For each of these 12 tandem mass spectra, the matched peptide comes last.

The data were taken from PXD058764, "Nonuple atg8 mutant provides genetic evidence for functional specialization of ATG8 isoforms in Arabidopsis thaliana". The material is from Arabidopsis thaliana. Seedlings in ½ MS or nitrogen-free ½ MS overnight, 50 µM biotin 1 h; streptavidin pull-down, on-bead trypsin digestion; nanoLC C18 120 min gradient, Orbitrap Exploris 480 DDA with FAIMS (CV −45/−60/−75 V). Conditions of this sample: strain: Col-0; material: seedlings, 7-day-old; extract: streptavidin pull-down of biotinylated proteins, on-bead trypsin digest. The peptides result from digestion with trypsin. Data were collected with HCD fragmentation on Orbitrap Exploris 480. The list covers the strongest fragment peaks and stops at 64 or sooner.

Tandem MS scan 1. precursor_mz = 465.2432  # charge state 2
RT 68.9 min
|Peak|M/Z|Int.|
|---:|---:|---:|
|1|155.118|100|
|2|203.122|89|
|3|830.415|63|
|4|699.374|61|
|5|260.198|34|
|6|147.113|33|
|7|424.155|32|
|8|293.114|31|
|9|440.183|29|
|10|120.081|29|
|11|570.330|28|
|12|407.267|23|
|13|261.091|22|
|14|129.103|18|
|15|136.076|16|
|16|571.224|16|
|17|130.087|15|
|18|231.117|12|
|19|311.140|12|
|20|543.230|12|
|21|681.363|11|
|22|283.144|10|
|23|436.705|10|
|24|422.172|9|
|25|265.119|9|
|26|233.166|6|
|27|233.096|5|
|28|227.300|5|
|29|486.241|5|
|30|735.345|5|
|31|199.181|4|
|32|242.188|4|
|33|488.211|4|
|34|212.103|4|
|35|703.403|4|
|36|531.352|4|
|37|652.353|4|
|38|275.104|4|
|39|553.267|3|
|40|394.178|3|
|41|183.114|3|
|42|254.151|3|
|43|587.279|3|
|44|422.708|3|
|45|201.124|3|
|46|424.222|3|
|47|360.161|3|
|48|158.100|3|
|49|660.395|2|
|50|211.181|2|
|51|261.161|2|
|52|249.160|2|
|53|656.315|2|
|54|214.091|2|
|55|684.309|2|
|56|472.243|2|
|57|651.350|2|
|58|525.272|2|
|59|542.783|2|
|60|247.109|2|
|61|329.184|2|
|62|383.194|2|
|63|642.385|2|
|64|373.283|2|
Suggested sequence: VMEYFIK
Confidence: high
Modifications: none
Error: -1.1 ppm
Residues whose order the peaks leave open: none
Ions assigned: 203.122 a2+ | 830.415 y6+ | 699.374 y5+ | 260.198 y2+ | 147.113 y1+ | 424.155 int MEY | 293.114 int EY | 440.183 int EYF | 120.081 imm(F) | 570.330 y4+ | 407.267 y3+ | 261.091 int ME | 129.103 y1-H2O+ | 136.076 imm(Y) | 571.224 int MEYF | 130.087 y1-NH3+ | 231.117 b2+ | 311.140 int YF | 681.363 y5-H2O+ | 283.144 int YF-CO | 422.172 int EYF-H2O | 265.119 int EY-CO | 233.166 int FI-CO | 233.096 int ME-CO | 242.188 y2-H2O+ | 275.104 int EY-H2O | 553.267 int EYFI | 424.222 int YFI | 360.161 b3+ | 261.161 int FI

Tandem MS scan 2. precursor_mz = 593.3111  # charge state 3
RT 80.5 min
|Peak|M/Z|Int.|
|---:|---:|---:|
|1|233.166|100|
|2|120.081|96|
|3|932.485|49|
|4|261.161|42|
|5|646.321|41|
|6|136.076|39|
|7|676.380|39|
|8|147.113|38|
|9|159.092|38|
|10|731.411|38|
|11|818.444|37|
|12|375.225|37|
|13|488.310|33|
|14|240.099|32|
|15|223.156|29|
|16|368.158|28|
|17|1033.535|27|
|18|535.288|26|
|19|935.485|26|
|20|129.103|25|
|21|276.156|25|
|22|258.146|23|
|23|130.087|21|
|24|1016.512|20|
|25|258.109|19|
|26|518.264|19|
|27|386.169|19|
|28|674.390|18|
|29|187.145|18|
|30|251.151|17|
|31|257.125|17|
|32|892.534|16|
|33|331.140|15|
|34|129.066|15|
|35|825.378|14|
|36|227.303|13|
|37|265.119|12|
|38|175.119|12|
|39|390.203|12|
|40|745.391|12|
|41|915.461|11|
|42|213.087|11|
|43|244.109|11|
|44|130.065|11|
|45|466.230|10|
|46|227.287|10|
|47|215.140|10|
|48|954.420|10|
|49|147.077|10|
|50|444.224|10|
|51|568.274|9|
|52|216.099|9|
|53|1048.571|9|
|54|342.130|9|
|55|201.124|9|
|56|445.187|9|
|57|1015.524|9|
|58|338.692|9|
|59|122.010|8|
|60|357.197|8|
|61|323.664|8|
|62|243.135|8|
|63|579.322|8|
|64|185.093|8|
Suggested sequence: FIEQQVTNSGWIVEK
Confidence: high
Modifications: none
Error: +3.8 ppm
Residues whose order the peaks leave open: F1-I2
Ions assigned: 233.166 a2+ | 120.081 imm(F) | 932.485 y8+ | 261.161 b2+ | 646.321 b5+ | 147.113 y1+ | 159.092 imm(W) | 731.411 y6+ | 818.444 y7+ | 375.225 y3+ | 488.310 y4+ | 240.099 int EQ-H2O | 368.158 int EQQ-H2O | 1033.535 y9+ | 129.103 y1-H2O+ | 276.156 y2+ | 258.146 y2-H2O+ | 130.087 y1-NH3+ | 1016.512 y9-NH3+ | 258.109 int EQ | 518.264 b4+ | 386.169 int EQQ | 674.390 y5+ | 257.125 int QQ | 331.140 int SGW | 390.203 b3+ | 745.391 b6+ | 915.461 y8-NH3+ | 244.109 int GW | 215.140 int IE-CO | 444.224 int SGWI | 216.099 int TN | 201.124 int VT | 445.187 int NSGW | 1015.524 y9-H2O+ | 243.135 int IE

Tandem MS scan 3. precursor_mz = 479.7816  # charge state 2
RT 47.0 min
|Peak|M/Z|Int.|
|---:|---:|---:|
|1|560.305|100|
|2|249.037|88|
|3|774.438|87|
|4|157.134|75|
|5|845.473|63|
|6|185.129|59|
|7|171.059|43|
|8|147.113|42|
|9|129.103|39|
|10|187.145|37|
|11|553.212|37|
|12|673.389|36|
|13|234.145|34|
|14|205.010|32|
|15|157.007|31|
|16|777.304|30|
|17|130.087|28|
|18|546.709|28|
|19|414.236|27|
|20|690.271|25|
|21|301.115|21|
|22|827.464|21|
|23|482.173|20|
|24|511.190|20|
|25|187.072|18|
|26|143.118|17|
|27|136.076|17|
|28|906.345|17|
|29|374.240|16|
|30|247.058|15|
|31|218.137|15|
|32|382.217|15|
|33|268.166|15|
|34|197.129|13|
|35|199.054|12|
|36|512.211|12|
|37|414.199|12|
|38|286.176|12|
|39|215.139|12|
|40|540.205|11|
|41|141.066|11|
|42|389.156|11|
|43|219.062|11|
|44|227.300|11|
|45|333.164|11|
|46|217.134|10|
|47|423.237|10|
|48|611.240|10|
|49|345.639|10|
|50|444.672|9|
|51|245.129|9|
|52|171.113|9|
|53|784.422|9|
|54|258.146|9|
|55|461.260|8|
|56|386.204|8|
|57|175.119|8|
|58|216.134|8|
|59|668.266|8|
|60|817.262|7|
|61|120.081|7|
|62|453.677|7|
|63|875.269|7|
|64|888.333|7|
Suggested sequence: IATIGENIK
Confidence: high
Modifications: none
Error: -0.9 ppm
Residues whose order the peaks leave open: G5-E6, N7-I8
Ions assigned: 560.305 y5+ | 774.438 y7+ | 157.134 a2+ | 845.473 y8+ | 185.129 b2+ | 147.113 y1+ | 129.103 y1-H2O+ | 187.145 int TI-CO | 673.389 y6+ | 130.087 y1-NH3+ | 414.236 y8-H2O++ | 301.115 int GEN | 827.464 y8-H2O+ | 187.072 int GE | 143.118 int IG-CO | 374.240 y3+ | 268.166 b3-H2O+ | 197.129 int TI-H2O | 414.199 int IGEN | 286.176 b3+ | 215.139 int TI | 423.237 y8++ | 171.113 int IG

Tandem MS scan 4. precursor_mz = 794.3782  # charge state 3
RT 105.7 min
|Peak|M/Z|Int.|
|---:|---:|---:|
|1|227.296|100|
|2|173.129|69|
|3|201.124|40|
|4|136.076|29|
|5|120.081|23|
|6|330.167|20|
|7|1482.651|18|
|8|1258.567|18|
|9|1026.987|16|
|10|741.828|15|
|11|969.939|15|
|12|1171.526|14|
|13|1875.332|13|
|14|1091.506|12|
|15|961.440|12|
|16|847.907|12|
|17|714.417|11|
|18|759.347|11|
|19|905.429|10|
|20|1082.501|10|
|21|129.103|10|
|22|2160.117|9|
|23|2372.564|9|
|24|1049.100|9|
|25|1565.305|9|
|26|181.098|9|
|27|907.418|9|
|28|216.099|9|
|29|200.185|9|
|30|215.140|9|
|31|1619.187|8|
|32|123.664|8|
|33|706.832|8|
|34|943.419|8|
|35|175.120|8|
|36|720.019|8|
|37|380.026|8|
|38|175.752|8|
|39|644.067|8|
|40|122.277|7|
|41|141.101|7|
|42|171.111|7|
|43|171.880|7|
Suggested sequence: SLEIEDLVSHSGLNESC[+45.9877]YLAR
Confidence: fairly high
Modifications: methylthio (MMTS) blocking on C17
Error: +3.7 ppm
Residues whose order the peaks leave open: S1-L2, L7-V8, S9-H10, G12-A20
Ions assigned: 173.129 a2+ | 201.124 b2+ | 136.076 imm(Y) | 330.167 b3+ | 1482.651 y13+ | 1258.567 y11+ | 741.828 y13++ | 969.939 y17++ | 1171.526 y10+ | 961.440 y17-NH3++ | 847.907 y15++ | 905.429 y16++ | 1082.501 y19-NH3++ | 175.120 y1+ | 171.111 int GL

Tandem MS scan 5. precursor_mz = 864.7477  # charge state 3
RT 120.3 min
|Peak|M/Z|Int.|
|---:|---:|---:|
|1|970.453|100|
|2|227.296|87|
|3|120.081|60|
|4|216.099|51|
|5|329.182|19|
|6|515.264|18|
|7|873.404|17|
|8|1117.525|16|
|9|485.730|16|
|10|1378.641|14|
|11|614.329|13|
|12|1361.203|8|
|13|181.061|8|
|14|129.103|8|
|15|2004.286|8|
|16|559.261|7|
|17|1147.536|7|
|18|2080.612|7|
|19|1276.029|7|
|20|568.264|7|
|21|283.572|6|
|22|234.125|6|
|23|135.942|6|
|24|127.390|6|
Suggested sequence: SQIWVVEDGTVNFFPGTFEEYK
Confidence: fairly high
Modifications: none
Error: -0.3 ppm
Residues whose order the peaks leave open: S1-Q2, V6-V11, N12-F13, G16-F18, E19-K22
Ions assigned: 970.453 y8+ | 120.081 imm(F) | 216.099 b2+ | 329.182 b3+ | 515.264 b4+ | 873.404 y7+ | 1117.525 y9+ | 485.730 y8++ | 1378.641 y11+ | 614.329 b5+ | 129.103 y1-H2O+ | 559.261 y9++ | 568.264 y4+

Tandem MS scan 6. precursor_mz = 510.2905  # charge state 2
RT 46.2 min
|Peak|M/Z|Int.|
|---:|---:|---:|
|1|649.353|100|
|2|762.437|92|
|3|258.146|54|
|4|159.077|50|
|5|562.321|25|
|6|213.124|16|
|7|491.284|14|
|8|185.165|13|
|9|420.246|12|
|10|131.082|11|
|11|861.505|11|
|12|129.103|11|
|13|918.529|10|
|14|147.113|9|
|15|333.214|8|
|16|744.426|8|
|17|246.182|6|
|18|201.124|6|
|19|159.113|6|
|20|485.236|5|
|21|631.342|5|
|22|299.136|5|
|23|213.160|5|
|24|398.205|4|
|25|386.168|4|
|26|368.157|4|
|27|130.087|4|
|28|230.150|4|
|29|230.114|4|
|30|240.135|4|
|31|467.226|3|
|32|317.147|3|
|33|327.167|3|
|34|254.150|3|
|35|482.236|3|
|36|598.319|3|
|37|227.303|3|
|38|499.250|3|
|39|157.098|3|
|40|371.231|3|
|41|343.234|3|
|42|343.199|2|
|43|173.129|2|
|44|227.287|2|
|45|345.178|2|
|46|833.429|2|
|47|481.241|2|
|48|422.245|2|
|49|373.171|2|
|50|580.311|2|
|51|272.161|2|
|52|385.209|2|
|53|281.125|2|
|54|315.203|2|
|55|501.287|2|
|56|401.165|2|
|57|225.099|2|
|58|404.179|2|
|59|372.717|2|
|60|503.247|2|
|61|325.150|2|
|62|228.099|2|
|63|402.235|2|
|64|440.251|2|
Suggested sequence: TGVLSAASSVK
Confidence: high
Modifications: none
Error: +0.6 ppm
Residues whose order the peaks leave open: none
Ions assigned: 649.353 y7+ | 762.437 y8+ | 258.146 b3+ | 159.077 b2+ | 562.321 y6+ | 491.284 y5+ | 185.165 int VL-CO | 420.246 y4+ | 131.082 a2+ | 861.505 y9+ | 129.103 y1-H2O+ | 918.529 y10+ | 147.113 y1+ | 333.214 y3+ | 744.426 y8-H2O+ | 246.182 y2+ | 201.124 int LS | 631.342 y7-H2O+ | 213.160 int VL | 130.087 y1-NH3+ | 230.150 a3+ | 230.114 int SAA | 240.135 b3-H2O+ | 317.147 int SAAS | 254.150 int LSA-H2O | 157.098 int GV | 371.231 b4+ | 343.234 a4+ | 343.199 int LSAA | 173.129 int LS-CO | 345.178 int ASSV | 272.161 int LSA | 315.203 y3-H2O+ | 501.287 precursor-H2O++ | 372.717 y8-H2O++ | 402.235 y4-H2O+ | 440.251 b5-H2O+

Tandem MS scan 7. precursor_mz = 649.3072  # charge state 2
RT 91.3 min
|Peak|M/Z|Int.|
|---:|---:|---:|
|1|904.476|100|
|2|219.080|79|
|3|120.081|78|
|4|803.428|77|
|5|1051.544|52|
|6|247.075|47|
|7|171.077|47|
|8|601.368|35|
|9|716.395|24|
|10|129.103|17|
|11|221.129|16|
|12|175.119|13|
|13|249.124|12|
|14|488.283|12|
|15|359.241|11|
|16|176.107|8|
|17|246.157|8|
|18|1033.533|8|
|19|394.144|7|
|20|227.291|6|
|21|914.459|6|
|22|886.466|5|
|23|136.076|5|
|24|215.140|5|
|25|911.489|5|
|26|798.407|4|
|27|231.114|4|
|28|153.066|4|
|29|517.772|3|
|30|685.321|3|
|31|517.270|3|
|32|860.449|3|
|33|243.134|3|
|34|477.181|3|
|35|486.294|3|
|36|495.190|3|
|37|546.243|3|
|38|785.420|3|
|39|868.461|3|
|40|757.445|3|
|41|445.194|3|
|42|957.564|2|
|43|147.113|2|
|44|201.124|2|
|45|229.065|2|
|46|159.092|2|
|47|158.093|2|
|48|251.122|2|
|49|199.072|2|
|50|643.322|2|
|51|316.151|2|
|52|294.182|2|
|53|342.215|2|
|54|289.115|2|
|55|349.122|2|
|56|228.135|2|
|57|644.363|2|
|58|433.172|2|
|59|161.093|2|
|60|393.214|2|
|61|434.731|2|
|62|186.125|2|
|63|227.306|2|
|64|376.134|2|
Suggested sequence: DMFTSDLEIAR
Confidence: high
Modifications: none
Error: -1.7 ppm
Residues whose order the peaks leave open: D1-M2
Ions assigned: 904.476 y8+ | 219.080 a2+ | 120.081 imm(F) | 803.428 y7+ | 1051.544 y9+ | 247.075 b2+ | 601.368 y5+ | 716.395 y6+ | 221.129 int FT-CO | 175.119 y1+ | 249.124 int FT | 488.283 y4+ | 359.241 y3+ | 246.157 y2+ | 1033.533 y9-H2O+ | 394.144 b3+ | 886.466 y8-H2O+ | 215.140 int LE-CO | 231.114 int FT-H2O | 517.772 y9-H2O++ isotope | 517.270 y9-H2O++ | 243.134 int LE | 477.181 b4-H2O+ | 495.190 b4+ | 785.420 y7-H2O+ | 445.194 int SDLE | 229.065 b2-H2O+ | 158.093 y1-NH3+ | 316.151 int SDL | 342.215 y3-NH3+ | 393.214 y7-H2O++ | 376.134 b3-H2O+

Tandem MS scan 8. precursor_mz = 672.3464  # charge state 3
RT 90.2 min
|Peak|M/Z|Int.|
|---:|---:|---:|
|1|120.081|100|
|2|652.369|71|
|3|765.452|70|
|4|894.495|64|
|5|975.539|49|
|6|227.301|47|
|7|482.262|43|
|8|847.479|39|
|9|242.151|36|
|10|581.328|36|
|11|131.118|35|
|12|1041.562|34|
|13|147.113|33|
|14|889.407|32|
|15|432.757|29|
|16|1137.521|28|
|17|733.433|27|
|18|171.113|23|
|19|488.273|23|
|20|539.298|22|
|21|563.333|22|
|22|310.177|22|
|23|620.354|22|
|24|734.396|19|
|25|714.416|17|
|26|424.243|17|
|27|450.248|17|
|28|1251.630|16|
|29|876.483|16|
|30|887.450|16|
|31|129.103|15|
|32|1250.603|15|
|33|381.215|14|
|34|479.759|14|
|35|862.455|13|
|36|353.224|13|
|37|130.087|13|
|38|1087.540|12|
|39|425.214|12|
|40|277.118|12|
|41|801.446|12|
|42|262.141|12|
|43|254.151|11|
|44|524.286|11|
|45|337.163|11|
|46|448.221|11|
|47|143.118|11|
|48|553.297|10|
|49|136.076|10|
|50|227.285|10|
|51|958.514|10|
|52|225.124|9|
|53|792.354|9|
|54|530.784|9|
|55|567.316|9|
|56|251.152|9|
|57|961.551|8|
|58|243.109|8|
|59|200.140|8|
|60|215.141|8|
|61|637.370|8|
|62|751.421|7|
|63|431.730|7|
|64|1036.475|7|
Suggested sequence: LQVSSLHITFPSGAEWDK
Confidence: high
Modifications: none
Error: +0.7 ppm
Residues whose order the peaks leave open: L1-Q2, V3-H7, S12-E15
Ions assigned: 120.081 imm(F) | 242.151 b2+ | 147.113 y1+ | 889.407 y8+ | 1137.521 y10+ | 887.450 y16++ | 129.103 y1-H2O+ | 1250.603 y11+ | 130.087 y1-NH3+ | 425.214 int SSLH | 262.141 y2+ | 448.221 y3+ | 225.124 b2-NH3+ | 792.354 y7+ | 961.551 b9-H2O+ | 1036.475 y9+

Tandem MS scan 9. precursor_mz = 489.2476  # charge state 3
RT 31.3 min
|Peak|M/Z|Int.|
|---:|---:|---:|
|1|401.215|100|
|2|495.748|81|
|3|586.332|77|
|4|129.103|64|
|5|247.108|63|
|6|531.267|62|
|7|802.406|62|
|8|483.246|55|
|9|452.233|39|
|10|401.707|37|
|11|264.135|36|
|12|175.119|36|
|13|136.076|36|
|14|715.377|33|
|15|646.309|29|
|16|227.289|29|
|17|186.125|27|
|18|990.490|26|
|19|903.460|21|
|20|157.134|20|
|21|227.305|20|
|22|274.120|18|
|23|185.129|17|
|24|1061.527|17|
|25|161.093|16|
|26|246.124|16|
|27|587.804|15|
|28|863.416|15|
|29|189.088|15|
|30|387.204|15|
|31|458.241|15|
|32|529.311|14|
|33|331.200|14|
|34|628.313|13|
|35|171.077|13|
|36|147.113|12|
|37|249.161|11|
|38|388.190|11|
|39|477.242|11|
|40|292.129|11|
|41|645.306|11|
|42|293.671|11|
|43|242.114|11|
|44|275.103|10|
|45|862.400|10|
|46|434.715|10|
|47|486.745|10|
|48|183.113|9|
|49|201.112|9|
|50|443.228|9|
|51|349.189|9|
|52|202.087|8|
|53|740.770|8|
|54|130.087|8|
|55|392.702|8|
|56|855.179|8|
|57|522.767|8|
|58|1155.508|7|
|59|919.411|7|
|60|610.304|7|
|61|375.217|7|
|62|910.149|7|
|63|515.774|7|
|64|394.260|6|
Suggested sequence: QYLASTSEGKPER
Confidence: high
Modifications: none
Error: +0.1 ppm
Residues whose order the peaks leave open: Q1-Y2, P11-E12
Ions assigned: 401.215 y3+ | 495.748 y9++ | 586.332 y5+ | 531.267 y10++ | 802.406 y7+ | 483.246 precursor-H2O+++ | 452.233 y8++ | 401.707 y7++ | 264.135 a2+ | 175.119 y1+ | 136.076 imm(Y) | 715.377 y6+ | 646.309 b12++ | 186.125 int GK | 990.490 y9+ | 903.460 y8+ | 157.134 int LA-CO | 274.120 b2-H2O+ | 185.129 int LA | 1061.527 y10+ | 161.093 int ST-CO | 587.804 y11++ | 189.088 int ST | 387.204 b3-H2O+ | 458.241 b4-H2O+ | 529.311 y4+ | 171.077 int ST-H2O | 388.190 b3-NH3+ | 292.129 b2+ | 293.671 y5++ | 275.103 b2-NH3+ | 862.400 b8-H2O+ | 486.745 y9-H2O++ | 201.112 y3++ | 443.228 y8-H2O++ | 349.189 y6-H2O++ | 392.702 y7-H2O++ | 919.411 b9-H2O+

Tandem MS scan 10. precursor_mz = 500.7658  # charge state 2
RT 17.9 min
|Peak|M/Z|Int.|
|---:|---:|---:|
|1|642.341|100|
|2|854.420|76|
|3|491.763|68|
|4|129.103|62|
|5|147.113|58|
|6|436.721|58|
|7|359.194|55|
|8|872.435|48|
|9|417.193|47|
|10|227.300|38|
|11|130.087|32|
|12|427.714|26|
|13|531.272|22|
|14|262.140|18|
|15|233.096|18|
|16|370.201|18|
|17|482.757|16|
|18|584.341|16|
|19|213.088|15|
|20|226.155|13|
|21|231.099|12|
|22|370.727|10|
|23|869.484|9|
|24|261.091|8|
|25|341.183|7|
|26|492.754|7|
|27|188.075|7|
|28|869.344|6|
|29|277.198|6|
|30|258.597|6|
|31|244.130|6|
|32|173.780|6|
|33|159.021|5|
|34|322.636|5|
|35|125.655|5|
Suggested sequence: MERPKPDK
Confidence: high
Modifications: none
Error: -0.1 ppm
Residues whose order the peaks leave open: P4-K5
Ions assigned: 642.341 b5+ | 854.420 b7+ | 491.763 precursor-H2O++ | 129.103 y1-H2O+ | 147.113 y1+ | 359.194 y3+ | 417.193 b3+ | 130.087 y1-NH3+ | 427.714 b7++ | 262.140 y2+ | 233.096 a2+ | 370.201 b6++ | 584.341 y5+ | 213.088 int PD | 226.155 int PK | 370.727 y6++ | 869.484 y7+ | 261.091 b2+ | 341.183 y3-H2O+ | 244.130 y2-H2O+

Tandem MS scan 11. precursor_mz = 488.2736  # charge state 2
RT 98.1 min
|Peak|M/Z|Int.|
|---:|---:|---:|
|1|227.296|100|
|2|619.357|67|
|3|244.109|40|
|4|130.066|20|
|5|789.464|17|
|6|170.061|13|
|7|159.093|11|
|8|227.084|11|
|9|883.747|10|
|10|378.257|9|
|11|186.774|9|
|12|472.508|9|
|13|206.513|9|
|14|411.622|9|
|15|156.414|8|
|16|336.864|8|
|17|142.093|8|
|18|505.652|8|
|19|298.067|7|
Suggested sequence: WGIPSIFR
Confidence: fairly high
Modifications: none
Error: -1.2 ppm
Residues whose order the peaks leave open: P4-R8
Ions assigned: 619.357 y5+ | 244.109 b2+ | 789.464 y7+ | 159.093 imm(W)

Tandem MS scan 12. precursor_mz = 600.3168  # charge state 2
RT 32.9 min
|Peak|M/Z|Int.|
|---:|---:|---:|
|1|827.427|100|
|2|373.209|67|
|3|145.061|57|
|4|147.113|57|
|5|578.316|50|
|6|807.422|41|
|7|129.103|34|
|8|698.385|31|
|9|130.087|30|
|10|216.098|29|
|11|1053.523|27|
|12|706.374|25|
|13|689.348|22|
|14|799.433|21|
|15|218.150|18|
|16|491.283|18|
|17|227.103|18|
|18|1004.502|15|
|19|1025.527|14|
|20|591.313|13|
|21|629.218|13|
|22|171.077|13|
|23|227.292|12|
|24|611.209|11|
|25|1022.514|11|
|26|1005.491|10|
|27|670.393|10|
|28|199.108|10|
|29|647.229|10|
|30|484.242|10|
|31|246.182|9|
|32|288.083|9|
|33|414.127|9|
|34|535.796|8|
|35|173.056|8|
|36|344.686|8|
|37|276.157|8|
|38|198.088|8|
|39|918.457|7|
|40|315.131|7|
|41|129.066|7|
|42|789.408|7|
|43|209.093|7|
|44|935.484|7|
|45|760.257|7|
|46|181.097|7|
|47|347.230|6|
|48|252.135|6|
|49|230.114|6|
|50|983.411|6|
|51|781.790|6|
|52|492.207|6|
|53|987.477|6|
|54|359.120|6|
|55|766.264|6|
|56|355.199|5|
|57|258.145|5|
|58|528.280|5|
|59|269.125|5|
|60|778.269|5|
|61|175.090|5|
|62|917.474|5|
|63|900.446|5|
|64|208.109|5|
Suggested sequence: ERIEAVEPEK
Confidence: high
Modifications: none
Error: -0.3 ppm
Residues whose order the peaks leave open: R2-E4, A5-V6
Ions assigned: 827.427 b7+ | 373.209 y3+ | 147.113 y1+ | 129.103 y1-H2O+ | 698.385 b6+ | 130.087 y1-NH3+ | 1053.523 b9+ | 799.433 a7+ | 1025.527 a9+ | 591.313 precursor-H2O++ | 670.393 a6+ | 484.242 y4-H2O+ | 535.796 y9++ | 276.157 y2+ | 355.199 y3-H2O+ | 258.145 y2-H2O+ | 528.280 b4+ | 269.125 b2-NH3+